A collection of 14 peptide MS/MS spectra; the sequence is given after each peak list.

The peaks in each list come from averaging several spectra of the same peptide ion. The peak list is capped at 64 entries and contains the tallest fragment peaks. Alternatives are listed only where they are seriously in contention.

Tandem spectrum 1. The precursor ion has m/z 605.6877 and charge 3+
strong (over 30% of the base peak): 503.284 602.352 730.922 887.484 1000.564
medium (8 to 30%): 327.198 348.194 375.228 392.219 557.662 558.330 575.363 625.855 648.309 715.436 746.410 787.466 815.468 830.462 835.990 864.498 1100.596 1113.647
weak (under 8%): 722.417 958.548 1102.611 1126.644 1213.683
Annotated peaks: 375.228 y3 | 503.284 y4 | 602.352 y5 | 715.436 y6 | 830.462 y7 | 887.484 y8 | 1000.564 y9 | 1113.647 y10 | 625.855 y11²⁺ | 730.922 y13²⁺ | 787.466 y14²⁺ | 835.990 y15²⁺ | 557.662 y15³⁺ | 864.498 y16²⁺ | 815.468 b8 | 1100.596 b11 | 1213.683 b12 | 722.417 y13-NH3²⁺ | 348.194 internal PLH | 558.330 internal PLPLH
Top hit: SGPLPLHLLGDLVQSLR (0.99)
Share of listed intensity explained: 87% | Order taken from the database: P5-L6, S15-R17

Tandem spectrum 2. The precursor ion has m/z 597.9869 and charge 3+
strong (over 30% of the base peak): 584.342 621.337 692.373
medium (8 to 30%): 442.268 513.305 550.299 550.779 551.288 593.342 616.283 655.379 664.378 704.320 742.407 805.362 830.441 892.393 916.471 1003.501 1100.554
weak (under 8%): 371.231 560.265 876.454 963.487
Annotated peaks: 371.231 y3 | 442.268 y4 | 513.305 y5 | 584.342 y6 | 655.379 y7 | 742.407 y8 | 916.471 y10 | 1003.501 y11 | 1100.554 y12 | 550.779 y12²⁺ | 550.299 b5 | 621.337 b6 | 692.373 b7 | 876.454 b9 | 963.487 b10 | 560.265 b12-H2O²⁺ | 593.342 a6 | 664.378 a7 | 551.288 y12²⁺ 13C
Top hit: RQPPAAAPSSSSAAAAVPR (0.99)
Share of listed intensity explained: 87% | Order taken from the database: R1-A5, V17-R19

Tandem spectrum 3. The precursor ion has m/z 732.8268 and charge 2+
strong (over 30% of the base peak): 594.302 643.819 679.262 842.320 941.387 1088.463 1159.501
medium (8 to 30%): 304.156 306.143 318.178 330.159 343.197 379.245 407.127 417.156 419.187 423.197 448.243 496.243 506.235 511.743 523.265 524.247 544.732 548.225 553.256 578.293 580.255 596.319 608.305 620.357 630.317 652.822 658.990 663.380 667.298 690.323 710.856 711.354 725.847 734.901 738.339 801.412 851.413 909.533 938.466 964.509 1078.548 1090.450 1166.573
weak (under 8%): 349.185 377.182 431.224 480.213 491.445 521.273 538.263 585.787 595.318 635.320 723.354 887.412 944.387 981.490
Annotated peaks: 304.156 y2 | 419.187 y3 | 548.225 y4 | 679.262 y5 | 842.320 y6 | 941.387 y7 | 1088.463 y8 | 544.732 y8²⁺ | 1159.501 y9 | 580.255 y9²⁺ | 306.143 b3 | 377.182 b4 | 524.247 b5 | 506.235 b5-H2O | 349.185 a4 | 318.178 internal AFV | 423.197 internal GFAF
Top hit: TGFAFVYMEDER (0.99)
Share of listed intensity explained: 45% | Order taken from the database: T1-F3, E11-R12

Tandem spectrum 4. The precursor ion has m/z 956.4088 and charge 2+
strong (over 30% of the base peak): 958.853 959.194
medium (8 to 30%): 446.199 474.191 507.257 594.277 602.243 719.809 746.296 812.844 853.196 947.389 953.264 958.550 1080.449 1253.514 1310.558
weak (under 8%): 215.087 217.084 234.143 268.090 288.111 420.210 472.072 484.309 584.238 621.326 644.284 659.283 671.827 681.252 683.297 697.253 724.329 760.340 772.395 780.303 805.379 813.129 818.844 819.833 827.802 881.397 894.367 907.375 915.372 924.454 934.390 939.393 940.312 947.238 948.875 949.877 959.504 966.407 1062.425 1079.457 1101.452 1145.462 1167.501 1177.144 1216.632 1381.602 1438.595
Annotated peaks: 234.143 y2 | 420.210 y3 | 507.257 y4 | 594.277 y5 | 1079.457 y10 | 1253.514 y12 | 1310.558 y13 | 1381.602 y14 | 1438.595 y15 | 719.809 y15²⁺ | 812.844 y16²⁺ | 217.084 b2 | 288.111 b3 | 474.191 b4 | 602.243 b6 | 659.283 b7 | 746.296 b8 | 947.389 b11 | 1062.425 y10-NH3 | 584.238 b6-H2O | 446.199 a4
Top hit: TDAWGAGSSGGNQESSWSK (0.99)
Share of listed intensity explained: 34% | Order taken from the database: T1-D2, N12-E14, S18-K19

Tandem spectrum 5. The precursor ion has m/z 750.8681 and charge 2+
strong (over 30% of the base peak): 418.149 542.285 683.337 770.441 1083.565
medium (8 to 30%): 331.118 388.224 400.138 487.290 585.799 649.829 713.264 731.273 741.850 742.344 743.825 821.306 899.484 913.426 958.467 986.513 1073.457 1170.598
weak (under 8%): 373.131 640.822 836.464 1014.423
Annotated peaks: 388.224 y3 | 487.290 y4 | 770.441 y7 | 899.484 y8 | 986.513 y9 | 1083.565 y10 | 542.285 y10²⁺ | 1170.598 y11 | 585.799 y11²⁺ | 649.829 y12²⁺ | 331.118 b3 | 418.149 b4 | 731.273 b7 | 1014.423 b10 | 640.822 y12-H2O²⁺ | 400.138 b4-H2O | 713.264 b7-H2O | 741.850 parent-H2O²⁺ | 742.344 parent-NH3²⁺
Top hit: SDQSPSEPSVVVNR (0.99)
Share of listed intensity explained: 82% | Order taken from the database: S1-D2, P8-V10, V12-R14

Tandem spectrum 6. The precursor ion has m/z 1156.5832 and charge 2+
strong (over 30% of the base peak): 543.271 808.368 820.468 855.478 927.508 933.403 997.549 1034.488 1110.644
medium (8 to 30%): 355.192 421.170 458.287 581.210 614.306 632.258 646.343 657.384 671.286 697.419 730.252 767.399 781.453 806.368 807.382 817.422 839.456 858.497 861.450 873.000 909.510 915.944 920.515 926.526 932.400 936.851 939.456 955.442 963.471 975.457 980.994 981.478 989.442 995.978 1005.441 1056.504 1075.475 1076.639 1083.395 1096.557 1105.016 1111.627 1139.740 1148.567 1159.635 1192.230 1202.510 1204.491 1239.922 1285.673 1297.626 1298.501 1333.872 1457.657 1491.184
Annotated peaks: 808.368 y7 | 955.442 y8 | 1202.510 y10 | 1457.657 y13 | 855.478 b8 | 926.526 b9 | 997.549 b10 | 1110.644 b11 | 355.192 b4-H2O | 909.510 b9-NH3 | 421.170 internal FSEG
Top hit: SATILQQLAALC[Carbamidomethyl]SFSEGTTWK (0.90)
Share of listed intensity explained: 29% | Order taken from the database: S1-L8, C12-S13, S15-K21

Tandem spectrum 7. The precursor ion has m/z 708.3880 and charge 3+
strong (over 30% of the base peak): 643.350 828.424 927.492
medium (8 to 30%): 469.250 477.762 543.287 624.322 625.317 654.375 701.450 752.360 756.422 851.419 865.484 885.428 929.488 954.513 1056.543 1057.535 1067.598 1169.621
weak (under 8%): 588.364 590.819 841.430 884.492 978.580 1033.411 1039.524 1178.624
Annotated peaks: 828.424 y7 | 927.492 y8 | 1056.543 y9 | 1169.621 y10 | 654.375 b6 | 954.513 b9 | 1067.598 b10 | 625.317 y6-NH3 | 1039.524 y9-NH3 | 1178.624 b11-H2O | 1057.535 y9 13C
Top hit: QALDLLTQALEVWPNANVK (0.90)
Share of listed intensity explained: 57% | Order taken from the database: Q1-L6, T7-A9, W13-K19

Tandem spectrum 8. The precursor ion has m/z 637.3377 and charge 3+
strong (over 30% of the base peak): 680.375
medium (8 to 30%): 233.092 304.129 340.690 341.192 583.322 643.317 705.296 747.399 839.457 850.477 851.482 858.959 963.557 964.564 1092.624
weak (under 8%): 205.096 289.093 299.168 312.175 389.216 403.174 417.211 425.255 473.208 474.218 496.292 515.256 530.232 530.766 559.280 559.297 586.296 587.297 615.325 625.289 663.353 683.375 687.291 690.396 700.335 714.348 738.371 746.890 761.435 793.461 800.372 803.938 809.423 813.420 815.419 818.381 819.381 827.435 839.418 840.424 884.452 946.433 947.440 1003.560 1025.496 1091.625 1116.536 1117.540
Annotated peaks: 312.175 y2 | 425.255 y3 | 496.292 y4 | 583.322 y5 | 680.375 y6 | 340.690 y6²⁺ | 793.461 y7 | 850.477 y8 | 963.557 y9 | 1092.624 y10 | 747.399 y14²⁺ | 803.938 y15²⁺ | 839.457 y16²⁺ | 233.092 b2 | 304.129 b3 | 417.211 b4 | 705.296 b7 | 818.381 b8 | 947.440 b9 | 1117.540 b11 | 663.353 y6-NH3 | 738.371 y14-H2O²⁺ | 687.291 b7-H2O | 800.372 b8-H2O | 205.096 a2 | 389.216 a4 | 289.093 internal GC[Carbamidomethyl]A | 819.381 b8 13C | 851.482 y8 13C | 964.564 y9 13C
Top hit: TMAIGC[Carbamidomethyl]AIQ[Deamidated]LGIPSAIHR (0.99)
Share of listed intensity explained: 68% | Order taken from the database: T1-M2, G5-A7, H17-R18

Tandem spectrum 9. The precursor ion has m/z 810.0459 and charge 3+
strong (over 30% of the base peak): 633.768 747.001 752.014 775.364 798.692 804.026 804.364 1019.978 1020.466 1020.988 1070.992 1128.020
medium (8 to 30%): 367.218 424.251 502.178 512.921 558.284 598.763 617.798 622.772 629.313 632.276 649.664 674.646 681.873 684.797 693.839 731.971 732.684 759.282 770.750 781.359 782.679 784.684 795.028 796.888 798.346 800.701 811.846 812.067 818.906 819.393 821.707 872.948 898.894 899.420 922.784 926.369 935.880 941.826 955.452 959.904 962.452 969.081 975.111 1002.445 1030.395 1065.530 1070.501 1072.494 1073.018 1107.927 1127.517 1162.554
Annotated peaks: 962.452 y8 | 1162.554 y10 | 775.364 y13²⁺ | 818.906 y14²⁺ | 898.894 y15²⁺ | 955.452 y16²⁺ | 1019.978 y17²⁺ | 1070.501 y18²⁺ | 1127.517 y19²⁺ | 752.014 y19³⁺ | 632.276 b6 | 633.768 b11²⁺ | 798.346 b14²⁺ | 502.178 b5-NH3 | 926.369 b16-H2O²⁺ | 804.026 parent-H2O³⁺ | 804.364 parent-NH3³⁺ | 819.393 y14²⁺ 13C | 1020.466 y17²⁺ 13C | 1128.020 y19²⁺ 13C
Top hit: SSNTELC[Carbamidomethyl]SHLHTVENC[Carbamidomethyl]LIEGK (0.99)
Share of listed intensity explained: 42% | Order taken from the database: H9-H11, T12-V13, N15-K21

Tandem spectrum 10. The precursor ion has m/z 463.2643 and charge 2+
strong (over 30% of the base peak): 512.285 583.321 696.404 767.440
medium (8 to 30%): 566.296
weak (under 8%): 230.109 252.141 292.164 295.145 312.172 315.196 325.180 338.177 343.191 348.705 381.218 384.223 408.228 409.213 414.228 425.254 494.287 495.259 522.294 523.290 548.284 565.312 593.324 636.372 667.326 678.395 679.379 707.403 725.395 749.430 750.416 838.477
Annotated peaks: 312.172 y2 | 425.254 y3 | 512.285 y4 | 583.321 y5 | 292.164 y5²⁺ | 696.404 y6 | 348.705 y6²⁺ | 767.440 y7 | 384.223 y7²⁺ | 838.477 y8 | 230.109 b3 | 343.191 b4 | 414.228 b5 | 295.145 y2-NH3 | 408.228 y3-NH3 | 495.259 y4-NH3 | 565.312 y5-H2O | 566.296 y5-NH3 | 678.395 y6-H2O | 679.379 y6-NH3 | 749.430 y7-H2O | 750.416 y7-NH3 | 325.180 b4-H2O | 315.196 a4 | 338.177 internal SLH | 409.213 internal ASLH
Top hit: SAALASLHR (0.99)
Share of listed intensity explained: 95% | Order taken from the database: H8-R9

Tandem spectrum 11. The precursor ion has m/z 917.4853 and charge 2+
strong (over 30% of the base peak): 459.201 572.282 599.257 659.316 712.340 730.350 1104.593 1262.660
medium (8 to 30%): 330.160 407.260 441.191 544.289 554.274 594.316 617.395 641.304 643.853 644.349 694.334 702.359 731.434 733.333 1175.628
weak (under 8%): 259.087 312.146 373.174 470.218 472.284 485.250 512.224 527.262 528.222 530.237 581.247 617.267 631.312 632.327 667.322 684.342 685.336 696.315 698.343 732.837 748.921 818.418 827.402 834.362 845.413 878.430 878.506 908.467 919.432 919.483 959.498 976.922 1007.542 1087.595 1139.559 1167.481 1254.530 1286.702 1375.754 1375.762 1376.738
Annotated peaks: 407.260 y3 | 617.395 y5 | 731.434 y6 | 878.506 y7 | 1007.542 y8 | 1104.593 y9 | 1175.628 y10 | 1262.660 y11 | 1375.754 y12 | 330.160 b3 | 459.201 b4 | 572.282 b5 | 659.316 b6 | 730.350 b7 | 827.402 b8 | 544.289 y9-NH3²⁺ | 441.191 b4-H2O | 554.274 b5-H2O | 641.304 b6-H2O | 712.340 b7-H2O | 631.312 a6 | 702.359 a7 | 908.467 parent-H2O²⁺ | 259.087 internal EE | 485.250 internal LEEL | 698.343 internal PEFNPI | 1376.738 y12 13C
Top hit: SLEELSAPEFNPIFLK (0.99)
Share of listed intensity explained: 68% | Order taken from the database: S1-E3, P12-I13, F14-K16

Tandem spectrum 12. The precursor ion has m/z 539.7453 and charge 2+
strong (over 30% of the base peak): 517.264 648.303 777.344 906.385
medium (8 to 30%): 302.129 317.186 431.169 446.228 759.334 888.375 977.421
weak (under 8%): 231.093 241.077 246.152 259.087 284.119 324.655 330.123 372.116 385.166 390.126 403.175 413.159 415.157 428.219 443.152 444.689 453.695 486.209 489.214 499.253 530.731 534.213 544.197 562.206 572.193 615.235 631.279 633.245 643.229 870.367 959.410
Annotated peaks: 246.152 y2 | 317.186 y3 | 446.228 y4 | 517.264 y5 | 648.303 y6 | 324.655 y6²⁺ | 777.344 y7 | 906.385 y8 | 453.695 y8²⁺ | 977.421 y9 | 489.214 y9²⁺ | 302.129 b3 | 431.169 b4 | 562.206 b5 | 633.245 b6 | 428.219 y4-H2O | 499.253 y5-H2O | 631.279 y6-NH3 | 759.334 y7-H2O | 888.375 y8-H2O | 444.689 y8-H2O²⁺ | 959.410 y9-H2O | 284.119 b3-H2O | 413.159 b4-H2O | 544.197 b5-H2O | 615.235 b6-H2O | 403.175 a4 | 534.213 a5 | 530.731 parent-H2O²⁺ | 231.093 internal EE-CO | 241.077 internal EE-H2O | 259.087 internal EE | 330.123 internal AEE | 372.116 internal EEM-H2O | 390.126 internal EEM
Top hit: TAEEMAEAAR (0.99)
Share of listed intensity explained: 97% | Order taken from the database: A9-R10

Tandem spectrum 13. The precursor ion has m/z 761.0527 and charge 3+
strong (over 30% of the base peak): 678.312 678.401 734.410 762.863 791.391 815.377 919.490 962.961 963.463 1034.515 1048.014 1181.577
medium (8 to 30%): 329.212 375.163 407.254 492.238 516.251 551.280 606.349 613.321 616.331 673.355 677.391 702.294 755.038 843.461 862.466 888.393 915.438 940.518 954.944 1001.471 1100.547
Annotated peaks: 606.349 y5 | 677.391 y6 | 734.410 y7 | 862.466 y8 | 919.490 y9 | 1034.515 y10 | 1181.577 y11 | 962.961 y17²⁺ | 1048.014 y19²⁺ | 888.393 b8 | 1001.471 b9 | 1100.547 b10 | 492.238 b9-H2O²⁺ | 755.038 parent-H2O³⁺ | 963.463 y17²⁺ 13C
Top hit: SVGIC[Carbamidomethyl]FSHLVFDGQGAAQFLK (0.99)
Share of listed intensity explained: 56% | Order taken from the database: S1-V2, G3-I4, C5-H8, A17-K21

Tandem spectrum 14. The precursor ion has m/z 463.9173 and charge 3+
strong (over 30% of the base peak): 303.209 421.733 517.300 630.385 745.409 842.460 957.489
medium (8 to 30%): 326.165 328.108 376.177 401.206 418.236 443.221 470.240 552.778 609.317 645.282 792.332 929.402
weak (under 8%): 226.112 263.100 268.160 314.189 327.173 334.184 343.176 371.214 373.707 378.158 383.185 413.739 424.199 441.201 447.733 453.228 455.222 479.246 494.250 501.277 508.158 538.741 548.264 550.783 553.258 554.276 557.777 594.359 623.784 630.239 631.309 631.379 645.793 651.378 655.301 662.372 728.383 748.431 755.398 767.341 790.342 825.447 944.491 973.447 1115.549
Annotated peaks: 303.209 y2 | 418.236 y3 | 517.300 y4 | 630.385 y5 | 745.409 y6 | 842.460 y7 | 421.733 y7²⁺ | 957.489 y8 | 479.246 y8²⁺ | 552.778 y9²⁺ | 609.317 y10²⁺ | 548.264 b5 | 401.206 y3-NH3 | 728.383 y6-NH3 | 470.240 y8-H2O²⁺ | 268.160 b3-H2O | 263.100 internal FD | 326.165 internal PDL | 328.108 internal DPD | 376.177 internal LFD | 327.173 internal PDL 13C | 631.379 y5 13C
Top hit: TALFDPDLVDKR (0.99)
Share of listed intensity explained: 71% | Order taken from the database: T1-A2, K11-R12

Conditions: The sample comes from Zea mays. The technique used to fragment the peptides was CID.